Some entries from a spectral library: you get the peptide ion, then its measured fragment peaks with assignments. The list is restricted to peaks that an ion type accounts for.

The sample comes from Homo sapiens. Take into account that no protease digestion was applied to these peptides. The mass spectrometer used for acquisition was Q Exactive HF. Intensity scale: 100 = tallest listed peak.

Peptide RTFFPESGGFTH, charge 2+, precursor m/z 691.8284
110.072	2	immonium H
120.081	1	immonium F
156.077	10	y1
239.115	1	y2-H2O
257.125	4	y2
552.295	3	b4
605.270	1	y6
778.392	2	b6
831.367	3	y8
865.423	1	b7
922.445	1	b8
979.467	5	b9
1098.540	5	a10
1126.535	9	b10
1199.588	7	a11
1209.572	4	b11-H2O
1227.583	18	b11
1382.654	100	precursor
Probability correct: 99%

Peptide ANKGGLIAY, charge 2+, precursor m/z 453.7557
136.076	32	immonium Y
182.082	100	y1
185.129	4	internal-IA
186.088	3	b2
228.135	6	internal-GGL
243.146	7	internal-NK
253.119	51	y2
297.157	3	b3-NH3
314.183	6	b3
341.219	7	internal-GGLI
356.230	10	internal-KGGL
428.227	5	b5
513.316	14	a6
523.300	3	b6-H2O
524.284	12	b6-NH3
541.311	55	b6
626.400	34	a7
636.385	4	b7-H2O
637.369	14	b7-NH3
654.396	51	b7
697.438	10	a8
708.406	8	b8-NH3
721.427	8	y7
725.433	23	b8
835.471	4	y8
Probability correct: 99%

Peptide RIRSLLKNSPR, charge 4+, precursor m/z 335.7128
112.087	3	immonium R-NH3
136.590	3	y2++
175.120	28	y1
213.651	9	b3++
254.162	4	y2-H2O
255.146	13	y2-NH3
270.193	6	b2
272.173	47	y2
359.205	49	y3
455.237	4	y4-H2O
456.221	15	y4-NH3
473.248	42	y4
482.315	3	b8-H2O++
485.331	16	a4
496.301	11	b4-NH3
513.326	29	b4
598.416	48	a5
601.343	3	y5
609.385	12	b5-NH3
626.411	43	b5
711.500	100	a6
722.469	8	b6-NH3
739.495	38	b6
867.591	53	b7
964.605	50	b8-NH3
981.633	11	b8
1339.832	13	precursor
Probability correct: 99%